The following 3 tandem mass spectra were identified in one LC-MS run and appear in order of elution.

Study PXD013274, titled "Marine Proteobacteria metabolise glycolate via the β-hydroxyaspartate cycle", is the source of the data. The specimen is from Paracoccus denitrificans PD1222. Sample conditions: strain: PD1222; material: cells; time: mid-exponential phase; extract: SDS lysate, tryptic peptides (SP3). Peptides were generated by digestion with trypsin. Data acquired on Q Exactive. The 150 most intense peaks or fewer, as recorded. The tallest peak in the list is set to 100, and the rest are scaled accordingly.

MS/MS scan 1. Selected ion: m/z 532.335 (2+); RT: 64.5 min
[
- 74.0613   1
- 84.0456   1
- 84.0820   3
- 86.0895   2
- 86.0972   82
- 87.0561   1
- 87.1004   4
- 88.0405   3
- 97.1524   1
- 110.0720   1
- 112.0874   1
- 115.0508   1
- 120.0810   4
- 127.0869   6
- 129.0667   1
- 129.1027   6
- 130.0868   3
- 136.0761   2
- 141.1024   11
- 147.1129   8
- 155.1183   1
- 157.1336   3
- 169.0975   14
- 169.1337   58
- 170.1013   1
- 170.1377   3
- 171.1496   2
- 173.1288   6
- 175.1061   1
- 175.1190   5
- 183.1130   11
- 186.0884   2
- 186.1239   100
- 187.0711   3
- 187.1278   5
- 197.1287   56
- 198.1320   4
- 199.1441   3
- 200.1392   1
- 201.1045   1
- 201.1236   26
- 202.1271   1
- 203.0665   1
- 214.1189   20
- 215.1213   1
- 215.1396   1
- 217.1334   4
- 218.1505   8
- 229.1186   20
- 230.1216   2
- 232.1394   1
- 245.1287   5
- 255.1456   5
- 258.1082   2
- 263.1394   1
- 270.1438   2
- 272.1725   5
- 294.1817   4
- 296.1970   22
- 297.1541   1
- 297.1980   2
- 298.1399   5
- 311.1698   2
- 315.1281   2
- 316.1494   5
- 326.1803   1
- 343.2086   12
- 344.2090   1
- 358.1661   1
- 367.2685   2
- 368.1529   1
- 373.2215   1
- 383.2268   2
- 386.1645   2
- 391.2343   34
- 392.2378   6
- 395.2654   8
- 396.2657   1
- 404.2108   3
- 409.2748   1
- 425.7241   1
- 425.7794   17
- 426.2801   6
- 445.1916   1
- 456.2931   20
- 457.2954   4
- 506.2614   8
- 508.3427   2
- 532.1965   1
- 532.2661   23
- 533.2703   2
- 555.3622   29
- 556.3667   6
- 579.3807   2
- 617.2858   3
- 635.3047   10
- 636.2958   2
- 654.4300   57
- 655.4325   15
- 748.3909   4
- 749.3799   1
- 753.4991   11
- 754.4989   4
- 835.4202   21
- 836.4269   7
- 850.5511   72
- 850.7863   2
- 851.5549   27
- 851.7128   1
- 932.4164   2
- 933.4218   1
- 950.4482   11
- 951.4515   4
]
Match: NVPVVVLAPR
Conf.: almost certain
PTMs: none
Monoisotopic mass: 1062.6550 Da
Observed mass: 1062.655 Da
Order not shown by the fragments: N1-V2
Explained peaks:
175.1190	y1 +R
272.1725	y2 +P
343.2086	y3 +A
456.2931	y4 +L
555.3622	y5 +V
654.4300	y6 +V
753.4991	y7 +V
850.5511	y8 +P
425.7794	y8^2
214.1189	b2 +NV
311.1698	b3 +P
255.1456	y2-NH3
326.1803	y3-NH3
87.0561	a1
186.1239	a2
141.1024	AP-CO internal
169.0975	AP internal
169.1337	VP-CO internal
171.1496	VV-CO internal
197.1287	VP internal
199.1441	VV internal
296.1970	VPV internal
395.2654	VPVV internal
86.0972	Imm-L/I
112.0874	Imm-R-NH3
87.1004	Imm-L/I M+1
170.1013	AP internal M+1
170.1377	VP-CO internal M+1
187.1278	a2 M+1
198.1320	VP internal M+1
215.1213	b2 M+1
297.1980	VPV internal M+1
344.2090	y3 M+1
396.2657	VPVV internal M+1
426.2801	y8^2 M+1
457.2954	y4 M+1
556.3667	y5 M+1
655.4325	y6 M+1
754.4989	y7 M+1
851.5549	y8 M+1

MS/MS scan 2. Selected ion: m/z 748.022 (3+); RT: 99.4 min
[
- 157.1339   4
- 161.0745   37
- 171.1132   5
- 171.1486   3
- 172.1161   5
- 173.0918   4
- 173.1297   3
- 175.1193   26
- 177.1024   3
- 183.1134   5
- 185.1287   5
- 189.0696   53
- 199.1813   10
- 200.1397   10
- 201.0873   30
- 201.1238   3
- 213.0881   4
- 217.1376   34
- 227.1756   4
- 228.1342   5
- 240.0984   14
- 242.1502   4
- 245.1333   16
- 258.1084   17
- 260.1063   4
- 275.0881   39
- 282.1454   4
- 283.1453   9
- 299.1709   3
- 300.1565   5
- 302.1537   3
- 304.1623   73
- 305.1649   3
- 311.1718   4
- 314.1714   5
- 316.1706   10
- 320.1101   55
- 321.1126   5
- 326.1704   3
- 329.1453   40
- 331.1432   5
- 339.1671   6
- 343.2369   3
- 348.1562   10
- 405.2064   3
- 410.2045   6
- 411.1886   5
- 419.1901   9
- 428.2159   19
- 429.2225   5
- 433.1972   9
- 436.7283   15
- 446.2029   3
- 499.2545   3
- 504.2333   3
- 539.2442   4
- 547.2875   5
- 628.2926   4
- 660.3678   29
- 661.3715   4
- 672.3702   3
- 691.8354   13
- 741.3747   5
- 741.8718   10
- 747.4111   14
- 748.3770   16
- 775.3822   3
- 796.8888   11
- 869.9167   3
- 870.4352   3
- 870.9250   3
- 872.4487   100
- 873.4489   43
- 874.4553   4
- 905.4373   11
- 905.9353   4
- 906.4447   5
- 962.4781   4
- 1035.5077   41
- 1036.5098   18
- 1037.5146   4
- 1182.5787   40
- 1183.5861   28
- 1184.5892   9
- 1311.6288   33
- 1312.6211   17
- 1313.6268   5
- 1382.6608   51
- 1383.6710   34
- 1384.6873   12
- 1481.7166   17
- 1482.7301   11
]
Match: GMMLAEQVAEFYPDLKDER
Conf.: almost certain
PTMs: none
Monoisotopic mass: 2241.0446 Da
Observed mass: 2241.044 Da
Order not shown by the fragments: G1-M2, E6-Q7, P13-D14
Explained peaks:
175.1193	y1 +R
304.1623	y2 +E
419.1901	y3 +D
547.2875	y4 +K
660.3678	y5 +L
872.4487	y7 +PD
436.7283	y7^2
1035.5077	y8 +Y
1182.5787	y9 +F
1311.6288	y10 +E
1382.6608	y11 +A
691.8354	y11^2
1481.7166	y12 +V
741.3747	y12^2
869.9167	y14^2 +EQ
905.4373	y15^2 +A
189.0696	b2 +GM
320.1101	b3 +M
433.1972	b4 +L
504.2333	b5 +A
428.2159	y7-NH3^2
796.8888	y13-NH3^2
161.0745	a2
157.1339	LA-CO internal
171.1132	VA internal
173.0918	AE-CO internal
185.1287	LA internal
200.1397	QV-CO internal
201.0873	AE internal
213.0881	PD internal
217.1376	ML-CO internal
228.1342	QV internal
240.0984	EQ-H2O internal
245.1333	ML internal
258.1084	EQ internal
282.1454	VAE-H2O internal
299.1709	QVA internal
300.1565	VAE internal
314.1714	LAE internal
316.1706	MLA internal
326.1704	PDL internal
329.1453	AEQ internal
348.1562	AEF internal
305.1649	y2 M+1
321.1126	b3 M+1
661.3715	y5 M+1
873.4489	y7 M+1
874.4553	y7 M+2
905.9353	y15^2 M+1
906.4447	y15^2 M+2
1036.5098	y8 M+1
1037.5146	y8 M+2
1183.5861	y9 M+1
1184.5892	y9 M+2
1312.6211	y10 M+1
1313.6268	y10 M+2
1383.6710	y11 M+1
1482.7301	y12 M+1

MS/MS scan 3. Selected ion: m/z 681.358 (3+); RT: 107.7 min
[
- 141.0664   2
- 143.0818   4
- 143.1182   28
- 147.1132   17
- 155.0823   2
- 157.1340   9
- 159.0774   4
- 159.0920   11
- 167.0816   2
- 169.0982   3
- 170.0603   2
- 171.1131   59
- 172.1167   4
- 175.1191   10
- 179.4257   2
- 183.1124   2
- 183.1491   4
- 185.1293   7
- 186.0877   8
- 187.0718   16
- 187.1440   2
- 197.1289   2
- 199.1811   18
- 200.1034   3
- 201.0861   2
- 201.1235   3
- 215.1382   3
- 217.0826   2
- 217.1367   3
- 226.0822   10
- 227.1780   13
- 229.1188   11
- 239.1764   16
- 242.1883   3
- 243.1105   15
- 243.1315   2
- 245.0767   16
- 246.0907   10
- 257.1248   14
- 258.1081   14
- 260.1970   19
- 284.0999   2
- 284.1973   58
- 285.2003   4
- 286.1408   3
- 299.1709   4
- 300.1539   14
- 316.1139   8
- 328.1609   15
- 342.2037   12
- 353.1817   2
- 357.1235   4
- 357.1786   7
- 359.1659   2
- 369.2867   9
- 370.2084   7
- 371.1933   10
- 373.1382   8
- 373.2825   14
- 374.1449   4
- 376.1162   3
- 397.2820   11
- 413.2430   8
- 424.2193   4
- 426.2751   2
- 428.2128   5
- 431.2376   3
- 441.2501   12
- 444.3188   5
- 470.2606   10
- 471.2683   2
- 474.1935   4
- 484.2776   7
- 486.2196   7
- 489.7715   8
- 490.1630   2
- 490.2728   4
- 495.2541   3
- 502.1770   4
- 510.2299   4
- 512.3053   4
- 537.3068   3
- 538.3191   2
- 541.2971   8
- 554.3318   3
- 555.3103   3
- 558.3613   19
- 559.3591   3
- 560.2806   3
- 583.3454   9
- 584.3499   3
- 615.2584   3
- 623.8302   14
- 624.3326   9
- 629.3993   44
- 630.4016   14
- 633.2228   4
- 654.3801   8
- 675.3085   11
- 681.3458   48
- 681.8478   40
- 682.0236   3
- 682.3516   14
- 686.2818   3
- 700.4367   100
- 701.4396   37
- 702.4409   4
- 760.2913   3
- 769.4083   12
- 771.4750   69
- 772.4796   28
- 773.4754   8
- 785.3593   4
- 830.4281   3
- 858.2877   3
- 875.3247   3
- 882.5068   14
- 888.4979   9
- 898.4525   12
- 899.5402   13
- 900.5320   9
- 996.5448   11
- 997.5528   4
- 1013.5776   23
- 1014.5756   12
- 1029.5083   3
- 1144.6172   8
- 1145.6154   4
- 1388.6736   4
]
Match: VAIIDAADEMNQAAANALLK
Conf.: almost certain
PTMs: none
Monoisotopic mass: 2041.0514 Da
Observed mass: 2041.052 Da
Order not shown by the fragments: V1-A2
Explained peaks:
147.1132	y1 +K
260.1970	y2 +L
373.2825	y3 +L
187.1440	y3^2
444.3188	y4 +A
558.3613	y5 +N
629.3993	y6 +A
700.4367	y7 +A
771.4750	y8 +A
899.5402	y9 +Q
1013.5776	y10 +N
1144.6172	y11 +M
171.1131	b2 +VA
284.1973	b3 +I
397.2820	b4 +I
512.3053	b5 +D
583.3454	b6 +A
654.3801	b7 +A
769.4083	b8 +D
898.4525	b9 +E
242.1883	y2-H2O
882.5068	y9-NH3
996.5448	y10-NH3
143.1182	a2
369.2867	a4
143.0818	AA internal
157.1340	AI-CO internal
159.0774	DA-CO internal
185.1293	AI internal
186.0877	AN internal
187.0718	DA internal
199.1811	II-CO internal
200.1034	QA internal
201.1235	ID-CO internal
217.0826	DE-CO internal
227.1780	II internal
229.1188	ID internal
243.1105	NQ internal
245.0767	DE internal
246.0907	MN internal
257.1248	AAN internal
258.1081	DAA internal
299.1709	NAL internal
300.1539	IDA internal
316.1139	ADE internal
328.1609	AAAN internal
342.2037	IID internal
370.2084	ANAL internal
371.1933	IDAA internal
373.1382	DAAD internal
376.1162	DEM internal
413.2430	AIID internal
490.1630	DEMN internal
172.1167	b2 M+1
285.2003	b3 M+1
374.1449	DAAD internal M+1
584.3499	b6 M+1
630.4016	y6 M+1
701.4396	y7 M+1
702.4409	y7 M+2
772.4796	y8 M+1
997.5528	y10-NH3 M+1
1014.5756	y10 M+1
1145.6154	y11 M+1